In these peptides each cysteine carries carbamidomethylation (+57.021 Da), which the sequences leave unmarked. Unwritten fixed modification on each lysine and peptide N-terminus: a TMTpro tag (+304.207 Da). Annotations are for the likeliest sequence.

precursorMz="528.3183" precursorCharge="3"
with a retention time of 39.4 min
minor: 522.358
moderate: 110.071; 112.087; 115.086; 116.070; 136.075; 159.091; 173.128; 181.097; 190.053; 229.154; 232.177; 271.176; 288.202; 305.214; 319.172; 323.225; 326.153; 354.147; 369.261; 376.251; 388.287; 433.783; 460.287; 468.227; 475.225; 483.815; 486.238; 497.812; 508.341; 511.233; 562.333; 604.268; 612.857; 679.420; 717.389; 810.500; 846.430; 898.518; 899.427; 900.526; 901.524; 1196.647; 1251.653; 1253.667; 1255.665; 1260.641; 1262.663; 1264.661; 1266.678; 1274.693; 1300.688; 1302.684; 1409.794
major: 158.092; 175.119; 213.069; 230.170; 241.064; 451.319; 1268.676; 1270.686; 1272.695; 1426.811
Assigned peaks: {"175.12": "y1+", "288.20": "y2+", "460.29": "y4+", "717.39": "y6+", "846.43": "y7+", "369.26": "b1++", "433.78": "b2++", "497.81": "b3++", "562.33": "b4++", "612.86": "b5++", "158.09": "y1-NH3+", "271.18": "y2-NH3+", "112.09": "R-NH3 immonium", "305.21": "intact tag"}
Assignment: KEQETALR
Probability: 0.99
Competing matches: none close
Mods: only the fixed ones; Monoisotopic mass: 1581.9336 Da; Precursor error: -0.3 ppm; Protein's organism: Mus musculus

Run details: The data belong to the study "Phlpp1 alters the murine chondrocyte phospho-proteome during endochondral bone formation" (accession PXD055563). Material from Mus musculus was analysed. Conditions of this sample: material: chondrocytes; extract: total protein (unenriched); fraction: 03. Proteins were subjected to digestion with trypsin. Spectrometer: Orbitrap Fusion Lumos.